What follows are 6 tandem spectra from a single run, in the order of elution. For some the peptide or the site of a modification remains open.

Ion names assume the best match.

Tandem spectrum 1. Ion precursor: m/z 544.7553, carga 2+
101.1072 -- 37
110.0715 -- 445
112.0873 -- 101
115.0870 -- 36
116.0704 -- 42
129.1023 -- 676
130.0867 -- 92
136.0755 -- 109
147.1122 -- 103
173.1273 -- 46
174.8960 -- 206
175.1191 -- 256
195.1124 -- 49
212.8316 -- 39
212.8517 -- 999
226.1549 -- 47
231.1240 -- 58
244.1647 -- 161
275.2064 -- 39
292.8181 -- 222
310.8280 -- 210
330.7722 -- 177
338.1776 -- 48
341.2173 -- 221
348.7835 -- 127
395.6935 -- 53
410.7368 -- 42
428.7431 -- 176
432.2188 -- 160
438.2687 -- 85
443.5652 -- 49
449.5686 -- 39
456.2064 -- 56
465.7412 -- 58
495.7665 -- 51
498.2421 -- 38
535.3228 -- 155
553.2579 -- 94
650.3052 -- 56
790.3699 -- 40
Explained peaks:
ion	m/z
y1-H2O	129.1023
y3	341.2173
y2	244.1647
y5	535.3228
y1	147.1122
b5-H3PO4	553.2579
y1-NH3	130.0867
y4	438.2687
b4-H3PO4	456.2064
p-H3PO4²⁺	495.7665
y2-H2O	226.1549
a1	101.1072
Candidate: KEES[Phospho]PPPPK, 0.99
Mods: phosphorylation on S4
Cleavages seen: 5 of 8
Precursor neutral mass: 1087.496 Da

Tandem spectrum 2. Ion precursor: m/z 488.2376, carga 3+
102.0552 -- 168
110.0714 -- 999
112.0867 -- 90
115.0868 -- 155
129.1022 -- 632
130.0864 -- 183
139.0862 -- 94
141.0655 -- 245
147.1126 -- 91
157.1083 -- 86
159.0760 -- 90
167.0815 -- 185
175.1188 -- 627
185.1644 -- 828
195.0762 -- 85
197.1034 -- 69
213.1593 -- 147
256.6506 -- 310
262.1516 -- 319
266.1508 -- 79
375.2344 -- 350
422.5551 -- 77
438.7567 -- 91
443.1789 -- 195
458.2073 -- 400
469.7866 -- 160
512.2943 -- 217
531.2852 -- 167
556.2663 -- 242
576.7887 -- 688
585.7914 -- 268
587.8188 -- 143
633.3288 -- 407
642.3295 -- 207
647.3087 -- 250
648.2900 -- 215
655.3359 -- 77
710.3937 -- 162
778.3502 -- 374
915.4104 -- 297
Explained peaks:
ion	m/z
Imm-H	110.0714
a2	185.1644
y10-H3PO4²⁺	576.7887
y1	175.1188
y11-H3PO4²⁺	633.3288
y3	375.2344
y2	262.1516
y4²⁺	256.6506
y4	512.2943
y6	710.3937
b2	213.1593
Imm-R-NH3	112.0867
y1-H2O	157.1083
b6-H3PO4	655.3359
Candidate: VIGRC[Carbamidomethyl]S[Phospho]PTHISR, 0.99
Mods: carbamidomethylation on C5 and phosphorylation on S6
Cleavages seen: 6 of 11
Precursor neutral mass: 1461.691 Da

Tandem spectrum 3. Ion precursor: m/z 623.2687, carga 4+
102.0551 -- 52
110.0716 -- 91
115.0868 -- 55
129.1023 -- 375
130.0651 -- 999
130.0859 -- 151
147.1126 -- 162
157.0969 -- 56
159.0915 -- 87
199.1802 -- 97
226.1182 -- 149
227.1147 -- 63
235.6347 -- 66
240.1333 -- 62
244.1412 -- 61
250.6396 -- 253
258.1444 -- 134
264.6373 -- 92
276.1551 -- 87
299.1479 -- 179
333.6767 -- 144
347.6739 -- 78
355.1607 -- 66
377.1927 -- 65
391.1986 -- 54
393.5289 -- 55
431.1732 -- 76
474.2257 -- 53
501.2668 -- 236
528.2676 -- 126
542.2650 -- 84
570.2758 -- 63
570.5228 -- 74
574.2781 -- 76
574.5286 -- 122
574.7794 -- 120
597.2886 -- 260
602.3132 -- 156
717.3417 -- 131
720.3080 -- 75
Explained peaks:
ion	m/z
y1-H2O	129.1023
b5-H3PO4	597.2886
y4	501.2668
b5-H3PO4²⁺	299.1479
y1	147.1126
y5	602.3132
y1-NH3	130.0859
internal PQ	226.1182
y2-H2O	258.1444
y6	717.3417
b4	528.2676
b4²⁺	264.6373
Imm-H	110.0716
Imm-W	159.0915
y2	276.1551
b6-H3PO4²⁺	347.6739
b7-H2O²⁺	431.1732
internal PQE	355.1607
b2-NH3	227.1147
b2	244.1412
Imm-E	102.0551
Candidate: SRFHS[Phospho]PSTTWS[Phospho]PNKDTPQEK, 0.50; else SRFHS[Phospho]PS[Phospho]TTWSPNKDTPQEK, 0.25; else SRFHS[Phospho]PSTT[Phospho]WSPNKDTPQEK, 0.05; else SRFHS[Phospho]PST[Phospho]TWSPNKDTPQEK, 0.05
The peaks do not settle the modification site.
Precursor neutral mass: 2489.046 Da

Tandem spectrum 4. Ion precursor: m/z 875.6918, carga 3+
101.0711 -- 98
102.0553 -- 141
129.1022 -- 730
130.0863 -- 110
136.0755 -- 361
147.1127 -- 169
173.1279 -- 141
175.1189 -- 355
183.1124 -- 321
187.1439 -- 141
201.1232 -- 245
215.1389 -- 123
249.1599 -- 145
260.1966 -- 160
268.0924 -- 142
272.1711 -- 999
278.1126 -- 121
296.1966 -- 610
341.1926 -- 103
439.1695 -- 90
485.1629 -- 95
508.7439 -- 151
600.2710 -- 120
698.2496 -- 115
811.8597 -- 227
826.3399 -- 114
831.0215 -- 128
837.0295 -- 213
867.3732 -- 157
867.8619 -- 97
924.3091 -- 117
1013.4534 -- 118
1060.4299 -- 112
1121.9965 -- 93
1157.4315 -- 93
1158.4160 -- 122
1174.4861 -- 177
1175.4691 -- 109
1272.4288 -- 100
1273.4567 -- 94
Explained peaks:
ion	m/z
Imm-Y	136.0755
y1	175.1189
y12²⁺	811.8597
y13-NH3²⁺	867.3732
y7²⁺	508.7439
a1	102.0553
y15²⁺	1013.4534
Imm-Q	101.0711
Candidate: ESS[Phospho]TDFKQFETNDQC[Carbamidomethyl]RPYHR, 0.25; else ES[Phospho]STDFKQFETNDQC[Carbamidomethyl]RPYHR, 0.20; else ESST[Phospho]DFKQFETNDQC[Carbamidomethyl]RPYHR, 0.10; else other, 0.45
The peaks do not settle the modification site.
Precursor neutral mass: 2624.054 Da

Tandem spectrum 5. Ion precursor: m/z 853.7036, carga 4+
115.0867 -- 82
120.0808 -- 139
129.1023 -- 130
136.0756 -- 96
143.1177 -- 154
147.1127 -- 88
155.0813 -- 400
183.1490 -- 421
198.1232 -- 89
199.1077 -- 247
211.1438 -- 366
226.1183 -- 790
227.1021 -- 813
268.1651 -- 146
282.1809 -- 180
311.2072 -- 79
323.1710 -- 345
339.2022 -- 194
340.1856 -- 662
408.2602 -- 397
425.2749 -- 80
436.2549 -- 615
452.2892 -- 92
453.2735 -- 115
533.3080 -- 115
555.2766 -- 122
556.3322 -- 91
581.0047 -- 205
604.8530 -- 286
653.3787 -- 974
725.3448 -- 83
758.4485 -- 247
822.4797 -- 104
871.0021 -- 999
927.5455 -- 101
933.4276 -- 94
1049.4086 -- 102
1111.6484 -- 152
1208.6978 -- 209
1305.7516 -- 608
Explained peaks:
ion	m/z
y17²⁺	871.0021
y12²⁺	653.3787
internal PGA	226.1183
internal PEL	340.1856
internal PGAPL	436.2549
y12	1305.7516
internal PGAP	323.1710
y11²⁺	604.8530
y14²⁺	758.4485
y11	1208.6978
y17³⁺	581.0047
internal LPGA	339.2022
internal PLA	282.1809
a2	143.1177
y10	1111.6484
b3	268.1651
y1-H2O	129.1023
internal PLATGD	555.2766
internal PGAPLP	533.3080
internal PELL	453.2735
y16²⁺	822.4797
y18²⁺	927.5455
b5	452.2892
y10²⁺	556.3322
y1	147.1127
Candidate: GIPLATGDTS[Phospho]PEPELLPGAPLPPPKEVINGNIK, 0.70; else GIPLATGDT[Phospho]SPEPELLPGAPLPPPKEVINGNIK, 0.10; else GIPLAT[Phospho]GDTSPEPELLPGAPLPPPKEVINGNIK, 0.10
The peaks do not settle the modification site.
Precursor neutral mass: 3410.785 Da

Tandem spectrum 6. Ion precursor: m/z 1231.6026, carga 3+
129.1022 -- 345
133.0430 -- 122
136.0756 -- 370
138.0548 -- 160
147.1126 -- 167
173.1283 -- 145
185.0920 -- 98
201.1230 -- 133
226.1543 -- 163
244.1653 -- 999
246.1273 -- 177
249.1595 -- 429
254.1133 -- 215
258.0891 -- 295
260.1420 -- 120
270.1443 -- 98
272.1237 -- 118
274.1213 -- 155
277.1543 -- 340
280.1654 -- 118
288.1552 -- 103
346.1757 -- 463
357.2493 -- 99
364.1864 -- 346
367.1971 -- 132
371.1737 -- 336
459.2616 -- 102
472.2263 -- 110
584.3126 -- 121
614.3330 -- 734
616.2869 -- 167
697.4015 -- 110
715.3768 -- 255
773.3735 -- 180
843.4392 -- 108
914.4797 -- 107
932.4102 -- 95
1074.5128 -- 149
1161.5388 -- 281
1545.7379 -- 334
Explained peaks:
ion	m/z
y2	244.1653
y5	614.3330
b3-H2O	346.1757
a2	249.1595
Imm-Y	136.0756
b3	364.1864
y1-H2O	129.1022
b2	277.1543
internal C[Carbamidomethyl]LP	371.1737
y14	1545.7379
internal PC[Carbamidomethyl]	258.0891
y10	1161.5388
y6	715.3768
internal PSS-H2O	254.1133
y14²⁺	773.3735
internal LC[Carbamidomethyl]-CO	246.1273
y1	147.1126
y2-H2O	226.1543
internal LC[Carbamidomethyl]	274.1213
y9	1074.5128
internal SI-CO	173.1283
internal SI	201.1230
Imm-C(cam)	133.0430
internal MK	260.1420
internal PSS	272.1237
y7	843.4392
y8	914.4797
internal SIS	288.1552
b4-H2O	459.2616
y3	357.2493
internal SIS-H2O	270.1443
internal PS	185.0920
Candidate: LYSISSQVS[Phospho]SAVMKSLLC[Carbamidomethyl]LPSSISC[Carbamidomethyl]AQTPC[Carbamidomethyl]IPK, 0.25; else LYSISSQVSSAVMKS[Phospho]LLC[Carbamidomethyl]LPSSISC[Carbamidomethyl]AQTPC[Carbamidomethyl]IPK, 0.25; else LYSISSQVSS[Phospho]AVMKSLLC[Carbamidomethyl]LPSSISC[Carbamidomethyl]AQTPC[Carbamidomethyl]IPK, 0.20; else LYSISS[Phospho]QVSSAVMKSLLC[Carbamidomethyl]LPSSISC[Carbamidomethyl]AQTPC[Carbamidomethyl]IPK, 0.15; else other, 0.15
The peaks do not settle the modification site.
Precursor neutral mass: 3691.786 Da

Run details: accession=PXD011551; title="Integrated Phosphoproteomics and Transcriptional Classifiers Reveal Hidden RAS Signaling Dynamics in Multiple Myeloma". Sample species: Homo sapiens. Phosphoproteomics of human multiple myeloma cell lines to study RAS-related signaling. Here two lines, MM.1S and AMO-1, are profiled in three biological replicates each, label-free. Cells lysed in guanidine HCl, trypsin digested, desalted on C18, phosphopeptides enriched by Fe3+-IMAC; nanoLC 3.5 h gradient on C18, Q Exactive Plus, data-dependent HCD, label-free. Recorded for this sample: health: multiple myeloma; strain: AMO-1; extract: phosphopeptide enrichment (Fe3+-IMAC). Proteolytic enzyme: trypsin. Mass spectrometer: Q Exactive Plus. Fragmentation method: HCD.